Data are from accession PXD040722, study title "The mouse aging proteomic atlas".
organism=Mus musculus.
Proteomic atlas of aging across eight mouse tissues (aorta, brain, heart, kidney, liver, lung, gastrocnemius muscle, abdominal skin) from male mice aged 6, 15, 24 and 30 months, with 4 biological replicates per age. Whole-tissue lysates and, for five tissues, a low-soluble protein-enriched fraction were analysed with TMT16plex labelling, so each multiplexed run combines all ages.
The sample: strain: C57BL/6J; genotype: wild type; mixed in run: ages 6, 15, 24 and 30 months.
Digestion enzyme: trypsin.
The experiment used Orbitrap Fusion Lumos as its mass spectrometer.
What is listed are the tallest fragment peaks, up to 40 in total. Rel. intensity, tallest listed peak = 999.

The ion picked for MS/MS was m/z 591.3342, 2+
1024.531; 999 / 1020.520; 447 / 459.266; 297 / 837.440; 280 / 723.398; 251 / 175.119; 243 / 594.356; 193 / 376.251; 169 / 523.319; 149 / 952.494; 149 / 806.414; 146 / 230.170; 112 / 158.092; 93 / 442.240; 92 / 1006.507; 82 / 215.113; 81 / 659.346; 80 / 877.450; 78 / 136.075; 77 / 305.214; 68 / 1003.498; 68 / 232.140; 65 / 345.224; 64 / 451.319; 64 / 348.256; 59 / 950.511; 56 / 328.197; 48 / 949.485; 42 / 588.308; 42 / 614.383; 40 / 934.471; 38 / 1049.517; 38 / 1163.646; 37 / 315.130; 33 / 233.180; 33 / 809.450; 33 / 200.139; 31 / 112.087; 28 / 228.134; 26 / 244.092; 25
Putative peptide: (+304.21)-AFAENLGR
Conf.: near certain
Chemical formula: C46[13C]7H85N13[15N]2O15; Calculated mass: 1180.6525 Da; Precursor mass error: +1.1 ppm; Explained intensity: 52%; Stretches of unproven order: none
Interpreted peaks:
1024.531; 999 = ? / 1020.520; 447 = ? / 459.266; 297 = y4 / 837.440; 280 = b5 / 723.398; 251 = b4 / 175.119; 243 = y1 / 594.356; 193 = b3 / 376.251; 169 = b1 / 523.319; 149 = b2 / 952.494; 149 = ? / 806.414; 146 = y7 / 230.170; 112 = ? / 158.092; 93 = y1-NH3 / 442.240; 92 = y4-NH3 / 1006.507; 82 = ? / 215.113; 81 = y2-NH3 / 659.346; 80 = y6 / 877.450; 78 = ? / 136.075; 77 = ? / 305.214; 68 = tag ion / 1003.498; 68 = ? / 232.140; 65 = y2 / 345.224; 64 = y3 / 451.319; 64 = ? / 348.256; 59 = a1 / 950.511; 56 = ? / 328.197; 48 = y3-NH3 / 949.485; 42 = ? / 588.308; 42 = y5 / 614.383; 40 = ? / 934.471; 38 = ? / 1049.517; 38 = ? / 1163.646; 37 = ? / 315.130; 33 = internal AEN / 233.180; 33 = ? / 809.450; 33 = a5 / 200.139; 31 = internal NL-CO / 112.087; 28 = Imm-R-NH3 / 228.134; 26 = internal NL / 244.092; 25 = internal EN